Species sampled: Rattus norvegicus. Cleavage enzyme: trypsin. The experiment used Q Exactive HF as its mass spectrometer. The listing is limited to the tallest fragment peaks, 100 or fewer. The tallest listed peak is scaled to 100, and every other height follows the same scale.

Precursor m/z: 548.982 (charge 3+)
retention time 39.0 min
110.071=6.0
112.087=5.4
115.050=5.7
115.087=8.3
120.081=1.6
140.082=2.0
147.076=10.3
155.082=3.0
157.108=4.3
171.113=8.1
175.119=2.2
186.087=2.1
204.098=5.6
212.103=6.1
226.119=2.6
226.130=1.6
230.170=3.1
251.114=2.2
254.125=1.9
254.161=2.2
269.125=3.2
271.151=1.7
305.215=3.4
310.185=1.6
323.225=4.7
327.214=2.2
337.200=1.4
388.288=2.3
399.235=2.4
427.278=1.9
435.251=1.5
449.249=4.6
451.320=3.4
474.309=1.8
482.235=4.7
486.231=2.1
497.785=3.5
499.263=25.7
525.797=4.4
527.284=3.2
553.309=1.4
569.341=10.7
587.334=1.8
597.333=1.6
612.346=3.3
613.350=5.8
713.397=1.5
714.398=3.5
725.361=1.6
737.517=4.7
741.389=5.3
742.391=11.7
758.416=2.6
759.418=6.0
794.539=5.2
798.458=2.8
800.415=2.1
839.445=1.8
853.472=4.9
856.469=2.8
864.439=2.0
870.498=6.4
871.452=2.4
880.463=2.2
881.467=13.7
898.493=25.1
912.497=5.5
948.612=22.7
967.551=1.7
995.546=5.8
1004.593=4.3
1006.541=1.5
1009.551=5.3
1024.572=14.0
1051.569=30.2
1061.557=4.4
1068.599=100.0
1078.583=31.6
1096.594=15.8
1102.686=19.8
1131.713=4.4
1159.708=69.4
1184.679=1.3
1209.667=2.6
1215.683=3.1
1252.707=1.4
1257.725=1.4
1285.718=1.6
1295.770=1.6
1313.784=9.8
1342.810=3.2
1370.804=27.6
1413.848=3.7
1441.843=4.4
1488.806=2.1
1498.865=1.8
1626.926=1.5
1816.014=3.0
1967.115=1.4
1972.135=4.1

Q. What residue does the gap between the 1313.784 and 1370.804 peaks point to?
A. The gap comes to 57.020. The residue that fits is glycine (G), residue mass 57.021.

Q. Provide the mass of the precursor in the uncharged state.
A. Take the m/z, subtract 1.00728, multiply what remains by 3, and you get 1643.924 Da.

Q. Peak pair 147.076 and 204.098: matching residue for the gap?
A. It works out to 57.022, which fits glycine (G) (residue mass 57.021).

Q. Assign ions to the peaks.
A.
y2	147.076
y3-H2O	186.087
y3	204.098
int GPG	212.103
int GPGG	269.125
whole tag	305.215
y7	486.231
b1	737.517
b2	794.539
b4	948.612
b6	1102.686
a7	1131.713
b7	1159.708
b9-H2O	1295.770
b9	1313.784
a10	1342.810
b10	1370.804
a11	1413.848
b11	1441.843
b12	1498.865

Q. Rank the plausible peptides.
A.
* [TMTpro]-K[TMTpro]GPGPGGPGGAGGA 99%

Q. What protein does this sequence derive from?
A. Neurogranin (Nrgn, Q04940), residues 54 to 67.

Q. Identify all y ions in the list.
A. y2, y3 and y7.

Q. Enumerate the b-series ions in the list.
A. b1, b2, b4, b6, b7, b9, b10, b11 and b12.